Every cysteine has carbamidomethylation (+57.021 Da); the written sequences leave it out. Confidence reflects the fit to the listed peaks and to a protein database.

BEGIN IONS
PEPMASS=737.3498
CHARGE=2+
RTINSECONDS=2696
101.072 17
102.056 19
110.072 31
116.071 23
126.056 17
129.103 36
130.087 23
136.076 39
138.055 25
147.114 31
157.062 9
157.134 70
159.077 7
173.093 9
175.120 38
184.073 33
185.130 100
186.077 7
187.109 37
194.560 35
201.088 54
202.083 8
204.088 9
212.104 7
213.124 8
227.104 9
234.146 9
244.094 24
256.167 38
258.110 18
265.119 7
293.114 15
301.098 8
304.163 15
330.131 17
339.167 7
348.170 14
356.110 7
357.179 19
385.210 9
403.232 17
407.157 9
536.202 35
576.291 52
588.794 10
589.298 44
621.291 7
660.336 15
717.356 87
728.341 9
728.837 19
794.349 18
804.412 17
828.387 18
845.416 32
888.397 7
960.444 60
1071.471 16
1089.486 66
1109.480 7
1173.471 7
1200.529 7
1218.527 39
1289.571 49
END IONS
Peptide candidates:
- ALAQ[+0.9840]EDQGAGEVER	0.99
Modified residues: deamidation on Q4
Monoisotopic mass: 1472.6743 Da
Bonds covered: 11 of 13
Measured neutral mass: 1472.685 Da
Residues whose order the peaks leave open: A1-L2, G10-E11
Matched peaks:
175.120 y1 +R
304.163 y2 +E
403.232 y3 +V
589.298 y5 +GE
660.336 y6 +A
717.356 y7 +G
845.416 y8 +Q
960.444 y9 +D
1089.486 y10 +E
1218.527 y11 +Q[+0.9840]
1289.571 y12 +A
185.130 b2 +AL
256.167 b3 +A
385.210 b4 +Q[+0.9840]
1071.471 b11
828.387 y8-NH3
1200.529 y11-H2O
157.134 a2
728.341 prec-H2O²⁺
728.837 prec-NH3²⁺
173.093 int AQ[+0.9840]-CO
201.088 int AQ[+0.9840]
244.094 int DQ
258.110 int AGE
330.131 int AQ[+0.9840]E
357.179 int AGEV
101.072 Q immonium
102.056 E immonium

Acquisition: The material is from Homo sapiens. Experimental condition: material: saliva; clinical group: healthy; fraction: 6. Digestion was done with trypsin. Fragmentation type: HCD.